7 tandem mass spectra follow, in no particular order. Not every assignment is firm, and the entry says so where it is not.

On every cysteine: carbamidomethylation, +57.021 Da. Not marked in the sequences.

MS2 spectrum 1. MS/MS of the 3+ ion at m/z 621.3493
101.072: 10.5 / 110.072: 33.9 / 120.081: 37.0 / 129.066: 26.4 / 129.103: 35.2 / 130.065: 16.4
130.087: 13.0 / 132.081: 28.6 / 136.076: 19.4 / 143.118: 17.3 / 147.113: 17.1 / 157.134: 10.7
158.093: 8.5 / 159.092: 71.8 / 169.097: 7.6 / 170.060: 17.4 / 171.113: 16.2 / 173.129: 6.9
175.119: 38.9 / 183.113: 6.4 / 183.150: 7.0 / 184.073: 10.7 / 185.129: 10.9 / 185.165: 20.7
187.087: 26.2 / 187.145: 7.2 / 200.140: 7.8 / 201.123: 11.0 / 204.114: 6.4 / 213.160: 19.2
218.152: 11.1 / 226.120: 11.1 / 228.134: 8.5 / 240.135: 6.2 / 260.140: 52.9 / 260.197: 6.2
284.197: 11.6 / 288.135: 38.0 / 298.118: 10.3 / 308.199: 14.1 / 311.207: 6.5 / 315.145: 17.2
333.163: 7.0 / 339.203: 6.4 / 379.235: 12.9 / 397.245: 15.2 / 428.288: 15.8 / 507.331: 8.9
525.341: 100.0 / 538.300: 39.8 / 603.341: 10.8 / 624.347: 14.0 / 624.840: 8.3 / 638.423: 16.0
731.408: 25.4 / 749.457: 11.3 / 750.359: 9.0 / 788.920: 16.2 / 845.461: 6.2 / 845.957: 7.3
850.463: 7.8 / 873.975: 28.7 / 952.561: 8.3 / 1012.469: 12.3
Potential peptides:
  IGLDTIIERVPDSYLR as its M+2 isotope (highly likely, 90%)
Intensity explained: 22%; Species: Neurospora crassa
Fragment matches:
101.072: 10.5 = ? / 110.072: 33.9 = ? / 120.081: 37.0 = ? / 129.066: 26.4 = ? / 129.103: 35.2 = ? / 130.065: 16.4 = ?
130.087: 13.0 = ? / 132.081: 28.6 = ? / 136.076: 19.4 = imm Y / 143.118: 17.3 = a2 / 147.113: 17.1 = ? / 157.134: 10.7 = ?
158.093: 8.5 = y1-NH3 / 159.092: 71.8 = ? / 169.097: 7.6 = ? / 170.060: 17.4 = ? / 171.113: 16.2 = b2 / 173.129: 6.9 = ?
175.119: 38.9 = y1 / 183.113: 6.4 = ? / 183.150: 7.0 = ? / 184.073: 10.7 = ? / 185.129: 10.9 = ? / 185.165: 20.7 = ?
187.087: 26.2 = ? / 187.145: 7.2 = ? / 200.140: 7.8 = ? / 201.123: 11.0 = ? / 204.114: 6.4 = ? / 213.160: 19.2 = ?
218.152: 11.1 = ? / 226.120: 11.1 = ? / 228.134: 8.5 = ? / 240.135: 6.2 = ? / 260.140: 52.9 = ? / 260.197: 6.2 = ?
284.197: 11.6 = b3 / 288.135: 38.0 = ? / 298.118: 10.3 = ? / 308.199: 14.1 = ? / 311.207: 6.5 = ? / 315.145: 17.2 = ?
333.163: 7.0 = ? / 339.203: 6.4 = ? / 379.235: 12.9 = ? / 397.245: 15.2 = ? / 428.288: 15.8 = ? / 507.331: 8.9 = ?
525.341: 100.0 = ? / 538.300: 39.8 = y4 / 603.341: 10.8 = ? / 624.347: 14.0 = y10²⁺ / 624.840: 8.3 = ? / 638.423: 16.0 = ?
731.408: 25.4 = y12²⁺ / 749.457: 11.3 = ? / 750.359: 9.0 = ? / 788.920: 16.2 = y13²⁺ / 845.461: 6.2 = y14²⁺ / 845.957: 7.3 = y14²⁺ 13C
850.463: 7.8 = ? / 873.975: 28.7 = y15²⁺ / 952.561: 8.3 = ? / 1012.469: 12.3 = ?

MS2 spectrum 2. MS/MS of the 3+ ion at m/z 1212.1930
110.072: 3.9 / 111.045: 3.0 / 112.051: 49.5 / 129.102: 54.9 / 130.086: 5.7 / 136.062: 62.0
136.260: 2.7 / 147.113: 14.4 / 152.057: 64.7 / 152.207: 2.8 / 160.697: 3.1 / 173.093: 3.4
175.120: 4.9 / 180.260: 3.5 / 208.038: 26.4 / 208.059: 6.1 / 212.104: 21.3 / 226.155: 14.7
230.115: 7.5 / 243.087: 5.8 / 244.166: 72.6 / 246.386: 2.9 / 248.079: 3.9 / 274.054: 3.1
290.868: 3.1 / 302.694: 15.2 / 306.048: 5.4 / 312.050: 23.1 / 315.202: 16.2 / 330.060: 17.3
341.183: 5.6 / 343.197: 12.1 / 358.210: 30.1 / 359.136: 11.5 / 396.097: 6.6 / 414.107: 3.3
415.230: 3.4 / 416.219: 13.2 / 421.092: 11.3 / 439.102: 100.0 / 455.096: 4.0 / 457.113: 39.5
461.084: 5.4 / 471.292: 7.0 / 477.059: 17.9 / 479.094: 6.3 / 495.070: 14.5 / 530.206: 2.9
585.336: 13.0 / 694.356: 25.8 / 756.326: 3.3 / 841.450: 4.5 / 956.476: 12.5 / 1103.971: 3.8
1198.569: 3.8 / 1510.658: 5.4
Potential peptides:
  ATGLKPS(ph)NGSANNLDNN(deam)GQNDGSEGGQDQQNLNPK (less likely, 25%)
  ATGLKPS(ph)N(deam)GSANNLDNNGQNDGSEGGQDQQNLNPK (less likely, 25%)
  ATGLKPSNGSANNLDNNGQNDGS(ph)EGGQDQQNLNPK as its M+1 isotope (less likely, 10%)
  ATGLKPS(ph)NGSANNLDNNGQN(deam)DGSEGGQDQQNLNPK (less likely, 5%)
  something else (less likely, 35%)
Fragment matches for the leading candidate:
110.072: 3.9 = ? / 111.045: 3.0 = ? / 112.051: 49.5 = ? / 129.102: 54.9 = y1-H2O / 130.086: 5.7 = y1-NH3 / 136.062: 62.0 = ?
136.260: 2.7 = ? / 147.113: 14.4 = y1 / 152.057: 64.7 = ? / 152.207: 2.8 = ? / 160.697: 3.1 = ? / 173.093: 3.4 = b2
175.120: 4.9 = ? / 180.260: 3.5 = ? / 208.038: 26.4 = ? / 208.059: 6.1 = ? / 212.104: 21.3 = b3-H2O / 226.155: 14.7 = y2-H2O
230.115: 7.5 = b3 / 243.087: 5.8 = ? / 244.166: 72.6 = y2 / 246.386: 2.9 = ? / 248.079: 3.9 = ? / 274.054: 3.1 = ?
290.868: 3.1 = ? / 302.694: 15.2 = ? / 306.048: 5.4 = ? / 312.050: 23.1 = ? / 315.202: 16.2 = a4 / 330.060: 17.3 = ?
341.183: 5.6 = y3-NH3 / 343.197: 12.1 = b4 / 358.210: 30.1 = y3 / 359.136: 11.5 = ? / 396.097: 6.6 = ? / 414.107: 3.3 = ?
415.230: 3.4 = ? / 416.219: 13.2 = ? / 421.092: 11.3 = ? / 439.102: 100.0 = ? / 455.096: 4.0 = ? / 457.113: 39.5 = ?
461.084: 5.4 = ? / 471.292: 7.0 = b5 / 477.059: 17.9 = ? / 479.094: 6.3 = ? / 495.070: 14.5 = ? / 530.206: 2.9 = ?
585.336: 13.0 = y5 / 694.356: 25.8 = ? / 756.326: 3.3 = ? / 841.450: 4.5 = y7 / 956.476: 12.5 = y8 / 1103.971: 3.8 = ?
1198.569: 3.8 = y11 / 1510.658: 5.4 = ?

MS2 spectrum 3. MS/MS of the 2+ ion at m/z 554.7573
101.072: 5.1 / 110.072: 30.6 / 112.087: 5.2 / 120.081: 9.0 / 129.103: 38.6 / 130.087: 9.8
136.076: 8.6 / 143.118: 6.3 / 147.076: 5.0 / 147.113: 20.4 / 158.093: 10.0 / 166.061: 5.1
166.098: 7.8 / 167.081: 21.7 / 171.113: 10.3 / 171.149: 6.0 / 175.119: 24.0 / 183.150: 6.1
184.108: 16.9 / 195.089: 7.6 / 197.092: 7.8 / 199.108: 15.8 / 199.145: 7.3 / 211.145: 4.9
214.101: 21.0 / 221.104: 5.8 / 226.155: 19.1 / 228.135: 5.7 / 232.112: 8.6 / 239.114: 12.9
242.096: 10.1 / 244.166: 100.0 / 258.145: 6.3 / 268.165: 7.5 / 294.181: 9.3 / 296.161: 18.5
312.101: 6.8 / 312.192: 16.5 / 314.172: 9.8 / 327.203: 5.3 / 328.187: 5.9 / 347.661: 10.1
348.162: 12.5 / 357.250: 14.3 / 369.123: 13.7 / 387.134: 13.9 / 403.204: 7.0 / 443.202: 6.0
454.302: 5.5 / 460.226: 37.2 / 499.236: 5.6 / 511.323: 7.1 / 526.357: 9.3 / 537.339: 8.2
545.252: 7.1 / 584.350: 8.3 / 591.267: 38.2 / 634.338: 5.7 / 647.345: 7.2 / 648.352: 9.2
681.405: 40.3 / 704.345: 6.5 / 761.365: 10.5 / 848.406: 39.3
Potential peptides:
  QMSGLMGGGGGR as its M+1 isotope (almost certain, 99%)
Intensity explained: 27%; Species: Neurospora crassa
Fragment matches:
101.072: 5.1 = a1 / 110.072: 30.6 = ? / 112.087: 5.2 = imm R-NH3 / 120.081: 9.0 = ? / 129.103: 38.6 = ? / 130.087: 9.8 = ?
136.076: 8.6 = ? / 143.118: 6.3 = ? / 147.076: 5.0 = ? / 147.113: 20.4 = ? / 158.093: 10.0 = y1-NH3 / 166.061: 5.1 = ?
166.098: 7.8 = ? / 167.081: 21.7 = ? / 171.113: 10.3 = ? / 171.149: 6.0 = ? / 175.119: 24.0 = y1 / 183.150: 6.1 = ?
184.108: 16.9 = ? / 195.089: 7.6 = ? / 197.092: 7.8 = ? / 199.108: 15.8 = ? / 199.145: 7.3 = ? / 211.145: 4.9 = ?
214.101: 21.0 = ? / 221.104: 5.8 = ? / 226.155: 19.1 = ? / 228.135: 5.7 = ? / 232.112: 8.6 = a2 / 239.114: 12.9 = ?
242.096: 10.1 = b2-H2O / 244.166: 100.0 = ? / 258.145: 6.3 = int(SGL) / 268.165: 7.5 = ? / 294.181: 9.3 = ? / 296.161: 18.5 = ?
312.101: 6.8 = ? / 312.192: 16.5 = ? / 314.172: 9.8 = ? / 327.203: 5.3 = ? / 328.187: 5.9 = ? / 347.661: 10.1 = ?
348.162: 12.5 = ? / 357.250: 14.3 = ? / 369.123: 13.7 = ? / 387.134: 13.9 = b4-NH3 / 403.204: 7.0 = y5 / 443.202: 6.0 = y6-NH3
454.302: 5.5 = ? / 460.226: 37.2 = y6 / 499.236: 5.6 = b5-H2O / 511.323: 7.1 = ? / 526.357: 9.3 = ? / 537.339: 8.2 = ?
545.252: 7.1 = prec-H2O²⁺ / 584.350: 8.3 = ? / 591.267: 38.2 = y7 / 634.338: 5.7 = ? / 647.345: 7.2 = ? / 648.352: 9.2 = ?
681.405: 40.3 = ? / 704.345: 6.5 = y8 / 761.365: 10.5 = y9 / 848.406: 39.3 = y10

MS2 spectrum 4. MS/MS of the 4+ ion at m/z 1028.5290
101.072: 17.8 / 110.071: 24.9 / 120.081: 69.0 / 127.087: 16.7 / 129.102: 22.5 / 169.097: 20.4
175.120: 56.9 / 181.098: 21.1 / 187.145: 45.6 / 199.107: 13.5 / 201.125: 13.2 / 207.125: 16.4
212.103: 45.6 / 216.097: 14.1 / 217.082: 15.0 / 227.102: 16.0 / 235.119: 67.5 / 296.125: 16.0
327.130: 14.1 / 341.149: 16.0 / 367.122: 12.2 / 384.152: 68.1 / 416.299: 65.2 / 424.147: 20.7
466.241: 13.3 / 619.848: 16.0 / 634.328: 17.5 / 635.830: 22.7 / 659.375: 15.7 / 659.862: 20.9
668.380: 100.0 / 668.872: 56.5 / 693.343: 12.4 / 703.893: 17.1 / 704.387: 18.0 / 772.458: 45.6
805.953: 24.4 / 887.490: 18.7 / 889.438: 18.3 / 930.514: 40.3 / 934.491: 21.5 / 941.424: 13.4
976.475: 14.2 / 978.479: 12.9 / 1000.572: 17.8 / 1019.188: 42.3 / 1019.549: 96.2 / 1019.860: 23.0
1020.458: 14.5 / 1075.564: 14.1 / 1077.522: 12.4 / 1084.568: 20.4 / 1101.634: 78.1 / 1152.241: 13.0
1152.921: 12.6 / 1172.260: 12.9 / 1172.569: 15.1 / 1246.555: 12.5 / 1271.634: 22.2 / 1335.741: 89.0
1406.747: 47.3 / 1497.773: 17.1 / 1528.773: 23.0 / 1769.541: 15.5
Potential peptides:
  TLGPNDGPNTSPSAPAPRPDPTTASGFVAPHTIDQLDKLR as its M+2 isotope (more likely than not, 75%)
  TLGPNDGPN(deam)TSPSAPAPRPDPTTASGFVAPHTIDQLDKLR as its M+1 isotope (less likely, 5%)
  TLGPN(deam)DGPNTSPSAPAPRPDPTTASGFVAPHTIDQLDKLR as its M+1 isotope (less likely, 5%)
A deamidated peptide is hard to tell from a heavier isotope of the unmodified one.
Species: Neurospora crassa
Fragment matches for the leading candidate:
101.072: 17.8 = imm Q / 110.071: 24.9 = imm H / 120.081: 69.0 = imm F / 127.087: 16.7 = ? / 129.102: 22.5 = ? / 169.097: 20.4 = int(AP)
175.120: 56.9 = y1 / 181.098: 21.1 = int(PT-H2O) / 187.145: 45.6 = a2 / 199.107: 13.5 = int(PT) / 201.125: 13.2 = ? / 207.125: 16.4 = int(PH-CO)
212.103: 45.6 = int(PN) / 216.097: 14.1 = int(NT) / 217.082: 15.0 = ? / 227.102: 16.0 = ? / 235.119: 67.5 = int(PH) / 296.125: 16.0 = ?
327.130: 14.1 = int(PND) / 341.149: 16.0 = ? / 367.122: 12.2 = ? / 384.152: 68.1 = int(GPND) / 416.299: 65.2 = y3 / 424.147: 20.7 = ?
466.241: 13.3 = int(PRPD) / 619.848: 16.0 = y10²⁺ / 634.328: 17.5 = int(PAPRPD) / 635.830: 22.7 = ? / 659.375: 15.7 = y11-H2O²⁺ / 659.862: 20.9 = y11-NH3²⁺
668.380: 100.0 = y11²⁺ / 668.872: 56.5 = ? / 693.343: 12.4 = ? / 703.893: 17.1 = y12²⁺ / 704.387: 18.0 = ? / 772.458: 45.6 = y6
805.953: 24.4 = ? / 887.490: 18.7 = y7 / 889.438: 18.3 = ? / 930.514: 40.3 = ? / 934.491: 21.5 = y17²⁺ / 941.424: 13.4 = ?
976.475: 14.2 = ? / 978.479: 12.9 = ? / 1000.572: 17.8 = y8 / 1019.188: 42.3 = y29³⁺ / 1019.549: 96.2 = ? / 1019.860: 23.0 = ?
1020.458: 14.5 = ? / 1075.564: 14.1 = y20-NH3²⁺ / 1077.522: 12.4 = ? / 1084.568: 20.4 = ? / 1101.634: 78.1 = y9 / 1152.241: 13.0 = y33³⁺
1152.921: 12.6 = ? / 1172.260: 12.9 = ? / 1172.569: 15.1 = ? / 1246.555: 12.5 = ? / 1271.634: 22.2 = ? / 1335.741: 89.0 = y11
1406.747: 47.3 = y12 / 1497.773: 17.1 = ? / 1528.773: 23.0 = ? / 1769.541: 15.5 = ?

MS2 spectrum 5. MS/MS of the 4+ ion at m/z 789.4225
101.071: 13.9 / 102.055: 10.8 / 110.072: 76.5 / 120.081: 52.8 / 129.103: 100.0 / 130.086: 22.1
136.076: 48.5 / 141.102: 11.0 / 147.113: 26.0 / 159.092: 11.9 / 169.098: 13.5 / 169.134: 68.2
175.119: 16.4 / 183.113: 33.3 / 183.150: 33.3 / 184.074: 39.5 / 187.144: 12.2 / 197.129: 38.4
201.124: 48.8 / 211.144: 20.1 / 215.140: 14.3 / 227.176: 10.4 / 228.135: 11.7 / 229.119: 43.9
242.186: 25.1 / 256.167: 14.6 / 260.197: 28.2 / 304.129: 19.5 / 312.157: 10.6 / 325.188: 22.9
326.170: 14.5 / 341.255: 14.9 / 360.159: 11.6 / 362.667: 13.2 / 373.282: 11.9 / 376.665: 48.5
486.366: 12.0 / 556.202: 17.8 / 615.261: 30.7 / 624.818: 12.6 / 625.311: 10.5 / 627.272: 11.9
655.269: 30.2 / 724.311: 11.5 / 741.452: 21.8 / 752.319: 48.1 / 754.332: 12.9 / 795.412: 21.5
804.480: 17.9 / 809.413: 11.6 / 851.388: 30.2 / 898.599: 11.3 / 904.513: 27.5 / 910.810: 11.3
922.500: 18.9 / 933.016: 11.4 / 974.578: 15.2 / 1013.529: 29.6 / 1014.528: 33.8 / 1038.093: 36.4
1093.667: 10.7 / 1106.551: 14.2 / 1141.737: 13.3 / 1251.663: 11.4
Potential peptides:
  IDPVSDTDHVPLNLACQHGSVAIVELLLK as its M+1 isotope (highly likely, 90%)
Intensity explained: 37%; Species: Neurospora crassa
Fragment matches:
101.071: 13.9 = imm Q / 102.055: 10.8 = imm E / 110.072: 76.5 = imm H / 120.081: 52.8 = ? / 129.103: 100.0 = y1-H2O / 130.086: 22.1 = y1-NH3
136.076: 48.5 = ? / 141.102: 11.0 = ? / 147.113: 26.0 = y1 / 159.092: 11.9 = ? / 169.098: 13.5 = ? / 169.134: 68.2 = ?
175.119: 16.4 = ? / 183.113: 33.3 = ? / 183.150: 33.3 = ? / 184.074: 39.5 = ? / 187.144: 12.2 = y3²⁺ / 197.129: 38.4 = ?
201.124: 48.8 = a2 / 211.144: 20.1 = ? / 215.140: 14.3 = ? / 227.176: 10.4 = ? / 228.135: 11.7 = ? / 229.119: 43.9 = b2
242.186: 25.1 = y2-H2O / 256.167: 14.6 = ? / 260.197: 28.2 = y2 / 304.129: 19.5 = ? / 312.157: 10.6 = int(DPV) / 325.188: 22.9 = int(PLN)
326.170: 14.5 = b3 / 341.255: 14.9 = ? / 360.159: 11.6 = ? / 362.667: 13.2 = ? / 373.282: 11.9 = y3 / 376.665: 48.5 = ?
486.366: 12.0 = y4 / 556.202: 17.8 = ? / 615.261: 30.7 = int(PVSDTD) / 624.818: 12.6 = ? / 625.311: 10.5 = ? / 627.272: 11.9 = ?
655.269: 30.2 = ? / 724.311: 11.5 = ? / 741.452: 21.8 = ? / 752.319: 48.1 = ? / 754.332: 12.9 = ? / 795.412: 21.5 = ?
804.480: 17.9 = ? / 809.413: 11.6 = ? / 851.388: 30.2 = ? / 898.599: 11.3 = y8 / 904.513: 27.5 = ? / 910.810: 11.3 = ?
922.500: 18.9 = ? / 933.016: 11.4 = y17²⁺ / 974.578: 15.2 = ? / 1013.529: 29.6 = ? / 1014.528: 33.8 = ? / 1038.093: 36.4 = y19²⁺
1093.667: 10.7 = ? / 1106.551: 14.2 = ? / 1141.737: 13.3 = ? / 1251.663: 11.4 = ?

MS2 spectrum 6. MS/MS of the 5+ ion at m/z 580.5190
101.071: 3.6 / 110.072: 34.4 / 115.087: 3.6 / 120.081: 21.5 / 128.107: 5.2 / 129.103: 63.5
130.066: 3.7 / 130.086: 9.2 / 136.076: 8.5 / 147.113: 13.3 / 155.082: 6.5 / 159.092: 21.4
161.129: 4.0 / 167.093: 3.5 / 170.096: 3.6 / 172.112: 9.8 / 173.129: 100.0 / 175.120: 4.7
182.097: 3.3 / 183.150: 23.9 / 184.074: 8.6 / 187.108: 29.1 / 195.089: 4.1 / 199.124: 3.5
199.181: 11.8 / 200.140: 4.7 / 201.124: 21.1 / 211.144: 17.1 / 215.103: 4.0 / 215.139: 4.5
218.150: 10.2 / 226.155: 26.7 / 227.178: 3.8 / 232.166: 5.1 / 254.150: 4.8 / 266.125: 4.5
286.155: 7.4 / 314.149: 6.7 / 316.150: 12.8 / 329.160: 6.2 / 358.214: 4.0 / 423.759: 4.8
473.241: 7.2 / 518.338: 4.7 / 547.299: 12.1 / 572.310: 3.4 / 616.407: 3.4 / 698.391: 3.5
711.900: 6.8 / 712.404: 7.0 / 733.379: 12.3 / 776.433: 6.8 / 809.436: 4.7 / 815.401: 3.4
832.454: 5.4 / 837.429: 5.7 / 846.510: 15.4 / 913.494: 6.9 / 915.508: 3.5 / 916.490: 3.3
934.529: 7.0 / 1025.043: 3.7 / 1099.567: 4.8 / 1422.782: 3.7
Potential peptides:
  SLDVPKPLFDVAGHPIIWHCLTAIAK (highly likely, 90%)
Precursor mass error: -1.4 ppm; Intensity explained: 71%; Species: Neurospora crassa
Fragment matches:
101.071: 3.6 = ? / 110.072: 34.4 = imm H / 115.087: 3.6 = ? / 120.081: 21.5 = imm F / 128.107: 5.2 = ? / 129.103: 63.5 = y1-H2O
130.066: 3.7 = ? / 130.086: 9.2 = y1-NH3 / 136.076: 8.5 = ? / 147.113: 13.3 = y1 / 155.082: 6.5 = ? / 159.092: 21.4 = imm W
161.129: 4.0 = ? / 167.093: 3.5 = int(GH-CO) / 170.096: 3.6 = ? / 172.112: 9.8 = ? / 173.129: 100.0 = a2 / 175.120: 4.7 = ?
182.097: 3.3 = ? / 183.150: 23.9 = int(PL-CO) / 184.074: 8.6 = ? / 187.108: 29.1 = int(DV-CO) / 195.089: 4.1 = int(GH) / 199.124: 3.5 = ?
199.181: 11.8 = ? / 200.140: 4.7 = y2-H2O / 201.124: 21.1 = b2 / 211.144: 17.1 = int(PL) / 215.103: 4.0 = int(DV) / 215.139: 4.5 = int(LT)
218.150: 10.2 = y2 / 226.155: 26.7 = int(PK) / 227.178: 3.8 = ? / 232.166: 5.1 = ? / 254.150: 4.8 = ? / 266.125: 4.5 = int(AGH)
286.155: 7.4 = ? / 314.149: 6.7 = ? / 316.150: 12.8 = b3 / 329.160: 6.2 = ? / 358.214: 4.0 = int(PLF) / 423.759: 4.8 = ?
473.241: 7.2 = int(PLFD) / 518.338: 4.7 = ? / 547.299: 12.1 = ? / 572.310: 3.4 = int(PLFDV) / 616.407: 3.4 = y6 / 698.391: 3.5 = int(PKPLFD)
711.900: 6.8 = y12²⁺ / 712.404: 7.0 = y12²⁺ 13C / 733.379: 12.3 = ? / 776.433: 6.8 = y7 / 809.436: 4.7 = ? / 815.401: 3.4 = ?
832.454: 5.4 = ? / 837.429: 5.7 = ? / 846.510: 15.4 = ? / 913.494: 6.9 = y8 / 915.508: 3.5 = ? / 916.490: 3.3 = ?
934.529: 7.0 = ? / 1025.043: 3.7 = y18²⁺ / 1099.567: 4.8 = y9 / 1422.782: 3.7 = y12

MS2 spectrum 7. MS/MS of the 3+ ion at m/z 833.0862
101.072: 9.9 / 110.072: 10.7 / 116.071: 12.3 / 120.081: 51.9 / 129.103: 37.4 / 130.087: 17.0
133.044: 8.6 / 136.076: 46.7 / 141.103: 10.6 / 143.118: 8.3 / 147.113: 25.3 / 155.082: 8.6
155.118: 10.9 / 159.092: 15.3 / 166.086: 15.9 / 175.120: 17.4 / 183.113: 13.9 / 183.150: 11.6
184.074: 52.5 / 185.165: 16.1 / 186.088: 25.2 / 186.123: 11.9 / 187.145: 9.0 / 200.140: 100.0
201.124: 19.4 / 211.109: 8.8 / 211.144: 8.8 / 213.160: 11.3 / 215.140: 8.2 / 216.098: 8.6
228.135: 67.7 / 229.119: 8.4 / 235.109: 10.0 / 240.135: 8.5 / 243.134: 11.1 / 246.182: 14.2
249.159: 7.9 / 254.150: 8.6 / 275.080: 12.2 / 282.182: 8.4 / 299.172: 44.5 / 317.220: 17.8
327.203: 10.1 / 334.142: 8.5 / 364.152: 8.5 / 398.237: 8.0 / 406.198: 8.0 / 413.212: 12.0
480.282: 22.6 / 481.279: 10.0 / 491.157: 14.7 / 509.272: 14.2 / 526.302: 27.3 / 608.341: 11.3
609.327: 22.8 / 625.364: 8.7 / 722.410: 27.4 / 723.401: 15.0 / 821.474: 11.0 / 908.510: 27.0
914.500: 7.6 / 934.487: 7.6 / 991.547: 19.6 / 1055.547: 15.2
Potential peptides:
  NIANLVCNTDLNVM(ox)SVIEYAVK as its M+1 isotope (more likely than not, 75%)
  NIANLVCN(deam)TDLNVM(ox)SVIEYAVK (less likely, 10%)
  NIANLVCNTDLN(deam)VM(ox)SVIEYAVK (less likely, 10%)
A deamidated peptide is hard to tell from a heavier isotope of the unmodified one.
Species: Neurospora crassa
Fragment matches for the leading candidate:
101.072: 9.9 = ? / 110.072: 10.7 = ? / 116.071: 12.3 = ? / 120.081: 51.9 = ? / 129.103: 37.4 = y1-H2O / 130.087: 17.0 = y1-NH3
133.044: 8.6 = imm C(cam) / 136.076: 46.7 = imm Y / 141.103: 10.6 = ? / 143.118: 8.3 = ? / 147.113: 25.3 = y1 / 155.082: 8.6 = ?
155.118: 10.9 = ? / 159.092: 15.3 = ? / 166.086: 15.9 = ? / 175.120: 17.4 = ? / 183.113: 13.9 = ? / 183.150: 11.6 = ?
184.074: 52.5 = ? / 185.165: 16.1 = int(LV-CO) / 186.088: 25.2 = int(AN) / 186.123: 11.9 = ? / 187.145: 9.0 = ? / 200.140: 100.0 = a2
201.124: 19.4 = int(DL-CO) / 211.109: 8.8 = b2-NH3 / 211.144: 8.8 = ? / 213.160: 11.3 = int(LV) / 215.140: 8.2 = int(IE-CO) / 216.098: 8.6 = int(NT)
228.135: 67.7 = b2 / 229.119: 8.4 = int(DL) / 235.109: 10.0 = int(YA) / 240.135: 8.5 = ? / 243.134: 11.1 = int(IE) / 246.182: 14.2 = y2
249.159: 7.9 = ? / 254.150: 8.6 = ? / 275.080: 12.2 = int(CN) / 282.182: 8.4 = ? / 299.172: 44.5 = b3 / 317.220: 17.8 = y3
327.203: 10.1 = int(NLV) / 334.142: 8.5 = int(VM(ox)S) / 364.152: 8.5 = int(EYA) / 398.237: 8.0 = ? / 406.198: 8.0 = int(IEY) / 413.212: 12.0 = b4
480.282: 22.6 = y4 / 481.279: 10.0 = ? / 491.157: 14.7 = int(CNTD) / 509.272: 14.2 = b5-NH3 / 526.302: 27.3 = b5 / 608.341: 11.3 = b6-NH3
609.327: 22.8 = y5 / 625.364: 8.7 = b6 / 722.410: 27.4 = y6 / 723.401: 15.0 = ? / 821.474: 11.0 = y7 / 908.510: 27.0 = y8
914.500: 7.6 = ? / 934.487: 7.6 = ? / 991.547: 19.6 = y9-CH4SO / 1055.547: 15.2 = y9

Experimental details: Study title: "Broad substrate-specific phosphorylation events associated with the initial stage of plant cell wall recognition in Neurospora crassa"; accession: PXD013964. Sample from Neurospora crassa. The digesting enzyme was trypsin. Spectrometer: Q Exactive.